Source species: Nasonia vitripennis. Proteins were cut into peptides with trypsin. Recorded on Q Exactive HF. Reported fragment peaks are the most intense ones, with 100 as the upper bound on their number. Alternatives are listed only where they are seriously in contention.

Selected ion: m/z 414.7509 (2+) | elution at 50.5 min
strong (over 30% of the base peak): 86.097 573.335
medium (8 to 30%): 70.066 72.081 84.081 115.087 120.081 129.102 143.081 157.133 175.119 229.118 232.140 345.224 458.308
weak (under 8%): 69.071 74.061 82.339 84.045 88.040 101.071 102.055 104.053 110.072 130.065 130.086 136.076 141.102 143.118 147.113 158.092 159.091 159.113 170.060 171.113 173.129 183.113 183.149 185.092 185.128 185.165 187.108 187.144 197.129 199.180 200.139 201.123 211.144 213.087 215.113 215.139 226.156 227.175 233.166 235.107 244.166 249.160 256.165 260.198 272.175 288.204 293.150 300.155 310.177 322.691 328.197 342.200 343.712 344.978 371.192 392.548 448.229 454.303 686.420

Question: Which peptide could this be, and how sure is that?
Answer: {"AAIDLIGR": "99%"}

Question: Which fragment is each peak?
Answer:
| m/z | ion |
|---|---|
| 86.097 | L/I immonium |
| 573.335 | y5 |
| 458.308 | y4 |
| 115.087 | a2 |
| 143.081 | b2 |
| 345.224 | y3 |
| 229.118 | int(ID) |
| 232.140 | y2 |
| 175.119 | y1 |
| 157.133 | int(AI-CO) |
| 201.123 | int(ID-CO) |
| 686.420 | y6 |
| 199.180 | int(LI-CO) |
| 371.192 | b4 |
| 185.128 | int(AI) |
| 300.155 | int(AID) |
| 88.040 | D immonium |
| 256.165 | b3 |
| 342.200 | int(IDL) |
| 143.118 | int(IG-CO) |
| 215.113 | y2-NH3 |
| 158.092 | y1-NH3 |
| 328.197 | y3-NH3 |
| 227.175 | int(LI) |
| 171.113 | int(IG) |
| 343.712 | y6(2+) |

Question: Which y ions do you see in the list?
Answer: y1, y2, y3, y4, y5 and y6.